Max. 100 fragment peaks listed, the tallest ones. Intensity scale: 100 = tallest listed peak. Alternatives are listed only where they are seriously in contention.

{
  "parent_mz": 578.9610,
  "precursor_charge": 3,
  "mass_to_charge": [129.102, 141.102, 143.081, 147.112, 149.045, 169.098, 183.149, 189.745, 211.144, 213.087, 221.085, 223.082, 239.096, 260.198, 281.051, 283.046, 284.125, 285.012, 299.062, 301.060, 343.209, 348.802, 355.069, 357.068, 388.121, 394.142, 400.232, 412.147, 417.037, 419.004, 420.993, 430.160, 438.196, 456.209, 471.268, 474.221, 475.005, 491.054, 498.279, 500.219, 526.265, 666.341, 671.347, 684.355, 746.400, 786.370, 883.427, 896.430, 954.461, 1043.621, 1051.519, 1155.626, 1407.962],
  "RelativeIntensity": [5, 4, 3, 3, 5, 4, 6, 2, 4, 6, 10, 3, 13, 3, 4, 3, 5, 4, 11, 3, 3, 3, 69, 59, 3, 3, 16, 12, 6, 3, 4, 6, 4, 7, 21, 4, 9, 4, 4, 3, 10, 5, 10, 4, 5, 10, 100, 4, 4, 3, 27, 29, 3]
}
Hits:
#1 AAETTPLPAPDAEAGAPR: secure
Mods: none | Molecular formula: C74H119N21O27 | Precursor mass error: +1.6 ppm | Share of listed intensity explained: 45% | Cleavages seen: 10 of 17 | Protein: E3 ubiquitin-protein ligase RNF10 (LOC113491708, A0A7E5V8P1) | Protein's organism: Trichoplusia ni | Precursor neutral mass: 1733.861 Da
Peak identities: 141.10 int. PA-CO; 143.08 b2; 169.10 int. PA; 183.15 int. PL-CO; 211.14 int. PL; 213.09 int. PD; 284.13 int. APD; 343.21 y3; 400.23 y4; 456.21 b5-H2O; 471.27 y5; 474.22 b5; 526.27 y11++; 666.34 b7-H2O; 671.35 y7; 684.36 b7; 786.37 y8; 883.43 y9; 954.46 y10; 1051.52 y11

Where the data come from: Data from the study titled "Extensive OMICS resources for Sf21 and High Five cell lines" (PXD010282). The study's record names Spodoptera frugiperda and Trichoplusia ni. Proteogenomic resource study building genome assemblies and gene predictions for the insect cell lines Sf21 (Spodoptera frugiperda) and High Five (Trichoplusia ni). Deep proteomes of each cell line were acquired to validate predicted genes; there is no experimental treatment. Recorded for this sample: strain: High Five; material: cells; extract: tryptic peptides, high pH reversed-phase prefractionated; method: MaxQuant Andromeda peak list, HCD FTMS. For digestion, trypsin was used. Fragment m/z values are singly charged equivalents where a charge could be assigned, and as recorded otherwise.